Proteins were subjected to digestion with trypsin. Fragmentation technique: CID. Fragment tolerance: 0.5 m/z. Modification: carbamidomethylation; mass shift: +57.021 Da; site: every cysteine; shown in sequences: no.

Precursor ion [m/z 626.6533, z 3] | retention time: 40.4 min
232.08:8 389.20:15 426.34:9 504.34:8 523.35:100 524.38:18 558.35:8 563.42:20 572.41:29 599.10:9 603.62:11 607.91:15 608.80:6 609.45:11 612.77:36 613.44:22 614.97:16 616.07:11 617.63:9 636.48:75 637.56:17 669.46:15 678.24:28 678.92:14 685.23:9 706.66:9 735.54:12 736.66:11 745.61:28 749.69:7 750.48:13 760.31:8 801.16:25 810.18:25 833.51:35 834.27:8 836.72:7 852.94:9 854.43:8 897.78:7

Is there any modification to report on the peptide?
Modifications to report: none.

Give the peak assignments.
y4+ 523.35
y5+ +L 636.48
y6+ +V 735.54
y7+ +T 836.72
y13++ 745.61
y14++ +E 810.18
b3+ +CVE 389.20
b6+ +PAK 685.23
b10++ 572.41
y14-H2O++ 801.16
b10-H2O++ 563.42
b11-H2O++ 612.77
b12-H2O++ 669.46
a2+ 232.08
y4+ isotope 524.38
y5+ isotope 637.56

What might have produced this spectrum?
CVEPAKLEDTVLGQYR
How sure: 99%